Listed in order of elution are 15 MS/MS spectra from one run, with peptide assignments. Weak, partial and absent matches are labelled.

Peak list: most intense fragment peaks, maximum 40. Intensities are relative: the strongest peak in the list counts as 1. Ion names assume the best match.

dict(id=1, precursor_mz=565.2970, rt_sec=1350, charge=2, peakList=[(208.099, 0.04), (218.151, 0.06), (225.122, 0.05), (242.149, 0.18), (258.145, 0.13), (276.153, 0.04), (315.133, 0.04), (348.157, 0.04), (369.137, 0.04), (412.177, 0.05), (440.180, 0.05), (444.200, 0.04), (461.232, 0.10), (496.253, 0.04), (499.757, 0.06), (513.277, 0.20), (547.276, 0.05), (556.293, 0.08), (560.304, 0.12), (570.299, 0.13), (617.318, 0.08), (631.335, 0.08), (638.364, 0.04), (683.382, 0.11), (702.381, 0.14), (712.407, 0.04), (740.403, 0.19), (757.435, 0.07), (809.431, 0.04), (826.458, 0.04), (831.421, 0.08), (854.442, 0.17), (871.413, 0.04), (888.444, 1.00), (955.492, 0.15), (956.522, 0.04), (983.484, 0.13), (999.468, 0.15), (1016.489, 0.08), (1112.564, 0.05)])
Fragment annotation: 218.151 = y2+; 461.232 = y4+; 560.304 = y5+; 631.335 = y6+; 702.381 = y7+; 831.421 = y8+; 888.444 = y9+; 1016.489 = y10+; 242.149 = b2+; 570.299 = b6+; 983.484 = b10+; 444.200 = y4-NH3+; 871.413 = y9-NH3+; 999.468 = y10-NH3+; 499.757 = y10-H2O++; 225.122 = b2-NH3+; 556.293 = parent-H2O++
Hits:
1) IQGEAAVNEAK (secure)
Calculated mass: 1128.5775 Da | Explained intensity: 60% | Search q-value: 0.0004

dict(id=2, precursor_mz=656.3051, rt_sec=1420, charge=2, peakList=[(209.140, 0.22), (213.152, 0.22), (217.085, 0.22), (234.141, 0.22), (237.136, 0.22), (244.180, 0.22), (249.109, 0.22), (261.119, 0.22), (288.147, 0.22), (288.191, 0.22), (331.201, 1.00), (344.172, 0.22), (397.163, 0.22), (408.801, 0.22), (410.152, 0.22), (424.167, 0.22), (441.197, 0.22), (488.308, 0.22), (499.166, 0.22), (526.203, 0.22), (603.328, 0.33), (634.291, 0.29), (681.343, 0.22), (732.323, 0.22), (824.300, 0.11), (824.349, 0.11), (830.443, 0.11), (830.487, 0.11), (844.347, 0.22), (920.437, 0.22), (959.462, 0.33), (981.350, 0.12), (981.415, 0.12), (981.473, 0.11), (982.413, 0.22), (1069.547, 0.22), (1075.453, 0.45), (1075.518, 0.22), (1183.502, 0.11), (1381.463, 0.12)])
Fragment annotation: 234.141 = y2+; 331.201 = y3+; 1075.453 = y10+; 237.136 = b2+; 397.163 = b3+; 981.415 = b9+; 209.140 = a2+; 441.197 = PDID internal
Hits:
1) HVC(cam)GSPDIDPSK (probable)
Calculated mass: 1310.5925 Da | Explained intensity: 29% | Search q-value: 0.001

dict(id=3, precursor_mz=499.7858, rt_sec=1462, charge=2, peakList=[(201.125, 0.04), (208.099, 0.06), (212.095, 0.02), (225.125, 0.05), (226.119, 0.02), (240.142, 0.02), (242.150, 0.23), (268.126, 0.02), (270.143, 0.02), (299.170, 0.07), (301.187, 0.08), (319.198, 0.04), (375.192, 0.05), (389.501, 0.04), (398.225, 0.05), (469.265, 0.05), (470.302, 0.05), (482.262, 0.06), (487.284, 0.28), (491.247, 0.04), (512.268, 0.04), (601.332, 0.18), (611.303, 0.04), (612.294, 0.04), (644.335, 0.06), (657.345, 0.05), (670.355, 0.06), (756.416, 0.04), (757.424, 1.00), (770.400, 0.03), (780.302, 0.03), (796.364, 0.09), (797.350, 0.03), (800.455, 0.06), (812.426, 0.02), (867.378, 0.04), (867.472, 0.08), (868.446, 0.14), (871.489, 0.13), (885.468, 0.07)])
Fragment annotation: 319.198 = y3+; 487.284 = y5+; 601.332 = y6+; 757.424 = y8+; 885.468 = y9+; 242.150 = b2+; 299.170 = b3+; 201.125 = y2-NH3+; 301.187 = y3-H2O+; 867.472 = y9-H2O+; 868.446 = y9-NH3+; 225.125 = b2-NH3+; 270.143 = PAT internal
Hits:
1) LQGVNPATAK (secure)
Calculated mass: 997.5556 Da | Explained intensity: 64% | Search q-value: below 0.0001

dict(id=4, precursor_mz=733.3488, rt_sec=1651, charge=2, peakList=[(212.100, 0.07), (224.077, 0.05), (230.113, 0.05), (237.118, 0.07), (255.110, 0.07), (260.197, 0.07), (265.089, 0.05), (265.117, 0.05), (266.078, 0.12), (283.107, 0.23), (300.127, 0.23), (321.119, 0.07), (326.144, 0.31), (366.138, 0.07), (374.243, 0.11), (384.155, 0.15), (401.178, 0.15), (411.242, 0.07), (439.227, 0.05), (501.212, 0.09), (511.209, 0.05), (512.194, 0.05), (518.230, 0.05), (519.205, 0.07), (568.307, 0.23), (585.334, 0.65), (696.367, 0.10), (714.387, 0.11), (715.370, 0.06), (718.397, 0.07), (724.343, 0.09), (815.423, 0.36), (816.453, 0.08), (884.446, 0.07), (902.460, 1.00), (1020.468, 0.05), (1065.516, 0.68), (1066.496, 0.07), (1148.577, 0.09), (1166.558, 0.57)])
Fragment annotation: 260.197 = y2+; 374.243 = y3+; 585.334 = y5+; 714.387 = y6+; 815.423 = y7+; 902.460 = y8+; 1065.516 = y9+; 1166.558 = y10+; 300.127 = b3+; 401.178 = b4+; 568.307 = y5-NH3+; 696.367 = y6-H2O+; 884.446 = y8-H2O+; 1148.577 = y10-H2O+; 283.107 = b3-NH3+; 384.155 = b4-NH3+; 724.343 = parent-H2O++; 230.113 = QT internal; 265.117 = TY internal; 326.144 = PNN internal; 439.227 = PNNL internal
Hits:
1) NGQTYSTEPNNLK (secure)
Calculated mass: 1464.6845 Da | Explained intensity: 81% | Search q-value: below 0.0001

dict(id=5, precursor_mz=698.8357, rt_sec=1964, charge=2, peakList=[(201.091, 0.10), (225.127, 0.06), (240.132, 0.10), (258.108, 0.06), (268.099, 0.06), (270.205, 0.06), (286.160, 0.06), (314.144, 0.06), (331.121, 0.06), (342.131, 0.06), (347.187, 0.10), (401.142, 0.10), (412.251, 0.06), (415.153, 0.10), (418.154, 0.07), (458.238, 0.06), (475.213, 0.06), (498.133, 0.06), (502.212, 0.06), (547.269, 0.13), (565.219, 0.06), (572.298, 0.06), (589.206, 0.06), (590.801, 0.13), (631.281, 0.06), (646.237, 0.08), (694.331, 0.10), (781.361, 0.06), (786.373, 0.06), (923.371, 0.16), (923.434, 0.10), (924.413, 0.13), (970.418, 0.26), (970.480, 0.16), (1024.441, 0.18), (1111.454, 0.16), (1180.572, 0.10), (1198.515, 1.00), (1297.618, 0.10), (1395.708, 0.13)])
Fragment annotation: 347.187 = y3+; 547.269 = y5+; 694.331 = y6+; 1024.441 = y9+; 1111.454 = y10+; 1198.515 = y11+; 331.121 = TND internal; 418.154 = STND internal
Hits:
1) VVSSTNDFAEAEK (probable)
Calculated mass: 1395.6518 Da | Explained intensity: 38% | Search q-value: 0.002

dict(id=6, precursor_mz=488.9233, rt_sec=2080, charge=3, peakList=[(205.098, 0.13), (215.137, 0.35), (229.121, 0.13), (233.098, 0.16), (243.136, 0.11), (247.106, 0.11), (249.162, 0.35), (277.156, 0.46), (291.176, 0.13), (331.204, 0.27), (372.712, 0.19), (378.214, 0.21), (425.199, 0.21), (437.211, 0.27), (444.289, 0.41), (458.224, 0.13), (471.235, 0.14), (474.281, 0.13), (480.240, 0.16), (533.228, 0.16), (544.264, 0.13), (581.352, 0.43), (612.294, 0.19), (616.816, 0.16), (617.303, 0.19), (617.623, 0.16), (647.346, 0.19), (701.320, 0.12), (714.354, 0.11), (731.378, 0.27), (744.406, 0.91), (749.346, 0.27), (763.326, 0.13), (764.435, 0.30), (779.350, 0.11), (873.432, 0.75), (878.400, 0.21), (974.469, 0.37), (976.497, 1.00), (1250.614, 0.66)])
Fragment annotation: 647.346 = y5+; 873.432 = y7+; 437.211 = y7++; 974.469 = y8+; 1250.614 = y10+; 215.137 = b2+; 616.816 = y10-H2O++; 617.303 = y10-NH3++; 612.294 = PEQEK internal
Hits:
1) TLYLTPEQEKDK (probable)
Calculated mass: 1463.7508 Da | Explained intensity: 29% | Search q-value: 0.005

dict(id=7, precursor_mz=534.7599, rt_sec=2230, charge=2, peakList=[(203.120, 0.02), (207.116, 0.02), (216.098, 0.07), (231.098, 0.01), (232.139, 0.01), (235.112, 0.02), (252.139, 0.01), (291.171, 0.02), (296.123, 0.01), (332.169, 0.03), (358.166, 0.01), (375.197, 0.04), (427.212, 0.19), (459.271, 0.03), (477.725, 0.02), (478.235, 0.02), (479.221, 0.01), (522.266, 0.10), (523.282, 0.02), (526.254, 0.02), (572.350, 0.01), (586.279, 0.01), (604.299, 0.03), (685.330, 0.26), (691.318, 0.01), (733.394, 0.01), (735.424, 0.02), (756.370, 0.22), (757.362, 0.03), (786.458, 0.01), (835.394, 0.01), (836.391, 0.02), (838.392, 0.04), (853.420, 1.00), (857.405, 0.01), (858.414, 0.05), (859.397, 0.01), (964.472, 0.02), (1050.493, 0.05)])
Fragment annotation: 375.197 = y3+; 522.266 = y4+; 685.330 = y5+; 756.370 = y6+; 853.420 = y7+; 427.212 = y7++; 216.098 = b2+; 836.391 = y7-NH3+; 296.123 = b3-NH3+
Hits:
1) NTPAYFAER (secure)
Calculated mass: 1067.5036 Da | Explained intensity: 76% | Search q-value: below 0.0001

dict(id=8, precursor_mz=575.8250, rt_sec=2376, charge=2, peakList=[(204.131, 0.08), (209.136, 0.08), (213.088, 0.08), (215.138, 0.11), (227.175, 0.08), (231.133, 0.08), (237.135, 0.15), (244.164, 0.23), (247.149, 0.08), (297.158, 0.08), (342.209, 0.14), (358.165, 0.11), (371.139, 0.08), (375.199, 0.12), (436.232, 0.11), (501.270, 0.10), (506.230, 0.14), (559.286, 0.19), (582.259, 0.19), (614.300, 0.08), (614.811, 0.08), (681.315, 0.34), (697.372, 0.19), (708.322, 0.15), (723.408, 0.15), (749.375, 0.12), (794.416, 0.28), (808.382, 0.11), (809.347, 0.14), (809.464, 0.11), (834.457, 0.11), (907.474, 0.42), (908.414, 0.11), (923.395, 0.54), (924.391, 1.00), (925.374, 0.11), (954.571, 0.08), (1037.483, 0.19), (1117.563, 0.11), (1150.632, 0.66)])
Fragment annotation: 244.164 = y2+; 237.135 = b2+; 582.259 = b5+; 681.315 = b6+; 794.416 = b7+; 907.474 = b8+; 209.136 = a2+
Hits:
1) HVETDVLIPK (secure)
Calculated mass: 1149.6394 Da | Explained intensity: 23% | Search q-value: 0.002

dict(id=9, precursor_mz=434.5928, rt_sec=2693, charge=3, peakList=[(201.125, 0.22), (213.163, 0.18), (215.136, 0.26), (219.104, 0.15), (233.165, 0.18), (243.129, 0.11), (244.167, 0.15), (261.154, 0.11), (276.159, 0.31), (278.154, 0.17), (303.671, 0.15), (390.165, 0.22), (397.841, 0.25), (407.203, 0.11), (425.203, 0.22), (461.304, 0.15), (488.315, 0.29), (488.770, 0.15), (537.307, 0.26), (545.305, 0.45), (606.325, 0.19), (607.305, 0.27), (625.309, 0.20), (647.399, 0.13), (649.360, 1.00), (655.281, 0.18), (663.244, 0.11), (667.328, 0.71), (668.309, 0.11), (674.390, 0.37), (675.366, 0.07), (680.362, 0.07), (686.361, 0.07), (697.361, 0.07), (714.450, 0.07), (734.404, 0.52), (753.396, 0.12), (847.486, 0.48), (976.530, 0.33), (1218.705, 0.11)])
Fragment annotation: 461.304 = y4+; 734.404 = y7+; 847.486 = y8+; 976.530 = y9+; 488.770 = y9++; 545.305 = y10++; 213.163 = b2+
Hits:
1) LVLELSGESVKK (probable)
Calculated mass: 1300.7602 Da | Explained intensity: 24% | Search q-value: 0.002

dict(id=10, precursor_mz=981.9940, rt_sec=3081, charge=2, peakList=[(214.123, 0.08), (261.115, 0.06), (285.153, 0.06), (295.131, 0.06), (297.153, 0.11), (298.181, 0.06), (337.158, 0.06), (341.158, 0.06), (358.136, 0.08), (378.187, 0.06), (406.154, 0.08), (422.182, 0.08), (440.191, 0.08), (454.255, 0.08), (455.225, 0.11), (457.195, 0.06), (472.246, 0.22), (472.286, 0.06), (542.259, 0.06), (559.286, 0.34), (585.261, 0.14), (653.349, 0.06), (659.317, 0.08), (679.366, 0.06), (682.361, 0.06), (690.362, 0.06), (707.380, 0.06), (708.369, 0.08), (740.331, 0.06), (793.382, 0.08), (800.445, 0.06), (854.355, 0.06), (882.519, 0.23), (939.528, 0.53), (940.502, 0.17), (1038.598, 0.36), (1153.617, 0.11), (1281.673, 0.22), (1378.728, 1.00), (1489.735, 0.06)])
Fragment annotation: 472.246 = y4+; 559.286 = y5+; 882.519 = y8+; 939.528 = y9+; 1038.598 = y10+; 1153.617 = y11+; 1281.673 = y13+; 1378.728 = y14+; 285.153 = b3+; 585.261 = b6+; 455.225 = y4-NH3+; 542.259 = y5-NH3+; 1489.735 = y15-NH3+; 358.136 = NAGD internal
Hits:
1) VNAGDQPGADVGPLISPEAR (probable)
Calculated mass: 1961.9807 Da | Explained intensity: 66% | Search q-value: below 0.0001

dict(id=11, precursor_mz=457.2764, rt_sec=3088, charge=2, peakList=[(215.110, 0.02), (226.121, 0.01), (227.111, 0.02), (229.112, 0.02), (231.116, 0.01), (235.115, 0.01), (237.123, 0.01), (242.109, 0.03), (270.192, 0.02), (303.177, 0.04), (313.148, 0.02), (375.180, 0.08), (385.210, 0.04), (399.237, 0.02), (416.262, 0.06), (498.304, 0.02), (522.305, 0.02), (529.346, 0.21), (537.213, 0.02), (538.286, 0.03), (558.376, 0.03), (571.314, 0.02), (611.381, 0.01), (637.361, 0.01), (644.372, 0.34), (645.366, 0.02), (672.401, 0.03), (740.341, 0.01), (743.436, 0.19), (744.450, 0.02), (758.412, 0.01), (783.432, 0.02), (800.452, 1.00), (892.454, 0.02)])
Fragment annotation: 303.177 = y2+; 416.262 = y3+; 529.346 = y4+; 644.372 = y5+; 743.436 = y6+; 800.452 = y7+; 385.210 = b4+; 611.381 = b6+; 399.237 = y3-NH3+; 783.432 = y7-NH3+
Hits:
1) IGVDLLQR (secure)
Calculated mass: 912.5393 Da | Explained intensity: 80% | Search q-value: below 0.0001

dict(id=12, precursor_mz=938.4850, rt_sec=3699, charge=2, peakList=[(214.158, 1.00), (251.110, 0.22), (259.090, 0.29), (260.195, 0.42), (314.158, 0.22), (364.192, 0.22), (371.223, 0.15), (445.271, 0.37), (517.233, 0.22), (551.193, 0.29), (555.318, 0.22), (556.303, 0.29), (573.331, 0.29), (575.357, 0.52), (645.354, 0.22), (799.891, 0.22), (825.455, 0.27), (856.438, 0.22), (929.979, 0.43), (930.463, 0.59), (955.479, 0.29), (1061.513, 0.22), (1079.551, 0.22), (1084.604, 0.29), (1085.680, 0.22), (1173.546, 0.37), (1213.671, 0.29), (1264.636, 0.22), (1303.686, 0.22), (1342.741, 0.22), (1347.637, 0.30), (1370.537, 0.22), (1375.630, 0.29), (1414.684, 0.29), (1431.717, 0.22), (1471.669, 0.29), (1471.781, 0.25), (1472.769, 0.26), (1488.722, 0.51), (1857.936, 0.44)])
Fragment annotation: 260.195 = y2+; 445.271 = y4+; 573.331 = y5+; 1213.671 = y10+; 1342.741 = y11+; 1471.781 = y12+; 1061.513 = b8+; 1431.717 = b11+; 1488.722 = b12+; 371.223 = y3-NH3+; 556.303 = y5-NH3+; 517.233 = b4-NH3+; 1173.546 = b9-NH3+; 1414.684 = b11-NH3+; 1471.669 = b12-NH3+; 799.891 = b13-H2O++; 856.438 = b14-H2O++; 214.158 = a2+; 929.979 = parent-NH3++; 259.090 = EE internal; 551.193 = YEEE internal
Hits:
1) QIYEEELRELQGQIK (probable)
Calculated mass: 1874.9738 Da | Explained intensity: 56% | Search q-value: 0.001

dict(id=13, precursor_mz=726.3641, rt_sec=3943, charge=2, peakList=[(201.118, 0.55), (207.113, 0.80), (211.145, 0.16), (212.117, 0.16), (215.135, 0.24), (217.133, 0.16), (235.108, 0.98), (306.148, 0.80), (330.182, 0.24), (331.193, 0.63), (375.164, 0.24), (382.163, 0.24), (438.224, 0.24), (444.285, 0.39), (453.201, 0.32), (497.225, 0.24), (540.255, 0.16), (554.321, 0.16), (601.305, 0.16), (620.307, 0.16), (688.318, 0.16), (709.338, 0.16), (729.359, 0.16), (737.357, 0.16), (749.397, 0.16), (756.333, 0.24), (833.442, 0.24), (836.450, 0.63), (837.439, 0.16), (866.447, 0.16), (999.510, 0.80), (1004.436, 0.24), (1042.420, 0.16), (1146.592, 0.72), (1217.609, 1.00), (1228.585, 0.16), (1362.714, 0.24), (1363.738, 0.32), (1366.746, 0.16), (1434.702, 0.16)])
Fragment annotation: 331.193 = y3+; 444.285 = y4+; 836.450 = y8+; 999.510 = y9+; 1146.592 = y10+; 1217.609 = y11+; 235.108 = b2+; 306.148 = b3+; 207.113 = a2+
Hits:
1) AYAFYSSFAISPK (secure)
Calculated mass: 1450.7133 Da | Explained intensity: 51% | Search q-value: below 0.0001

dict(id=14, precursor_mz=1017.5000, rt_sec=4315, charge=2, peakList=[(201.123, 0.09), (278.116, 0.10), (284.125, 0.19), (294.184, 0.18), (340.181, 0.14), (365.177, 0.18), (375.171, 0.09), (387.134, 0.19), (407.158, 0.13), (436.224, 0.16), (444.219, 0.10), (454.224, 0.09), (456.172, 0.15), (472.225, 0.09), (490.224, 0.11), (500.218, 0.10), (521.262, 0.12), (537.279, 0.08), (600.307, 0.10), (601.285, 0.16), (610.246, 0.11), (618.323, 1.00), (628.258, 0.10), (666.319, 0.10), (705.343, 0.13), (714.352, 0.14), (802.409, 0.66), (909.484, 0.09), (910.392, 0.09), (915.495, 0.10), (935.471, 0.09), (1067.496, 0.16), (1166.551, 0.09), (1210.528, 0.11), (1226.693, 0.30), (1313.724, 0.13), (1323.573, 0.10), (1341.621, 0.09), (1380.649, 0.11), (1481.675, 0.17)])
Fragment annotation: 537.279 = y4+; 666.319 = y5+; 910.392 = y7+; 1210.528 = y10+; 1380.649 = y12+; 1481.675 = y13+; 454.224 = b5+; 365.177 = b4-H2O+; 436.224 = b5-H2O+
Hits:
1) (pyro)-QLASAVTGLSNVEDEYAQR (probable)
Calculated mass: 2032.9702 Da | Explained intensity: 17% | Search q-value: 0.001

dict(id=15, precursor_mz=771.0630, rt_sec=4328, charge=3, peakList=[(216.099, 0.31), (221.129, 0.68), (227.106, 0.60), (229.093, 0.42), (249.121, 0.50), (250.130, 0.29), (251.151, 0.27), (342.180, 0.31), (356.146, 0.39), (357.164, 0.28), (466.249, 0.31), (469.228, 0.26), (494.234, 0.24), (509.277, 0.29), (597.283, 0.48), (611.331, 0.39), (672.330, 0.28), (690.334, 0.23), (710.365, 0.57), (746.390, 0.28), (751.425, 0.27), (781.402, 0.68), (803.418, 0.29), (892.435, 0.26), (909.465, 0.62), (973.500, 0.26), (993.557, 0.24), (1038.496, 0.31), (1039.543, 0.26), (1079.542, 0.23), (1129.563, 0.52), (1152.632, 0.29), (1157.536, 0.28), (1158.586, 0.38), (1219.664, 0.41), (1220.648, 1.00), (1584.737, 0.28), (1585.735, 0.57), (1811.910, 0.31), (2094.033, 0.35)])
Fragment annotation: 509.277 = y4+; 672.330 = y5+; 229.093 = b2+; 342.180 = b3+
Hits:
1) NNLVEQHIQDIVVHYTFNK (uncertain)

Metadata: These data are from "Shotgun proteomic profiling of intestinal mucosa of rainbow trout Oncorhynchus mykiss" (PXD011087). The sample was prepared from Oncorhynchus mykiss. Conditions of this sample: material: posterior intestinal mucosa; treatment: Yersinia ruckeri biotype 2 (A7959-11) bath exposure; time: 3 days post exposure; extract: FASP tryptic digest. Cleavage enzyme: trypsin. The mass spectrometer used for acquisition was TripleTOF 5600.